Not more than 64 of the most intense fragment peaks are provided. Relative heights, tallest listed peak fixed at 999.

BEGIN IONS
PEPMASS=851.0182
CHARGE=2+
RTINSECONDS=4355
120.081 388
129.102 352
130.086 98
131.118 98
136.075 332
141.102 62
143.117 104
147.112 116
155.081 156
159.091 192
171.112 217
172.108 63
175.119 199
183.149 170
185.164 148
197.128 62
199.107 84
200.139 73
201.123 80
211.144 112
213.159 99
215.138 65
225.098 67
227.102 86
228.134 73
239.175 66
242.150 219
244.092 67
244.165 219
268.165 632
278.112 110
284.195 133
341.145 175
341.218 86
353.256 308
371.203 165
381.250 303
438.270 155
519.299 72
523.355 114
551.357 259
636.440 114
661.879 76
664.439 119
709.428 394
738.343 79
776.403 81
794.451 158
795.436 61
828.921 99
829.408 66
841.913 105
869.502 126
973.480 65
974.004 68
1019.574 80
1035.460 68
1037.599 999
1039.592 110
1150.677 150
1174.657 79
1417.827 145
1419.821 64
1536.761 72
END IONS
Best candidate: GLLPGLLPAPADKLTPK
Confidence: very strong, 99%
Molecular formula: C80H137N19O21 | Calculated mass: 1700.0236 Da | Error: -1.1 ppm | Share of listed intensity explained: 52% | Bonds covered: 9 of 16 | Protein match: Enhancer of mRNA-decapping protein 4 (EDC4, Q6P2E9) | Protein positions: 679-695 | Residues the ladder does not order: G1-L2, P8-A9, P10-T15
Marked peaks: y1 at 147.112, y2 at 244.165, y8 at 869.502, y10 at 1037.599, y10²⁺ at 519.299, y11 at 1150.677, y14 at 1417.827, y14²⁺ at 709.428, b2 at 171.112, b3 at 284.195, b4 at 381.250, b5 at 438.270, b6 at 551.357, b7 at 664.439, y1-H2O at 129.102, y1-NH3 at 130.086, y10-H2O at 1019.574, a2 at 143.117, a4 at 353.256, a6 at 523.355, a7 at 636.440, int. LPG at 268.165

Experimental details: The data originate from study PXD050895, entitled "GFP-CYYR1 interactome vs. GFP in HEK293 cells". The biological material was derived from Homo sapiens. Experimental condition: strain: HEK293; material: cell lysate; extract: GFP-Trap affinity pull-down. Cleavage enzyme: trypsin. The spectra come from Q Exactive HF-X, and fragmentation was by HCD.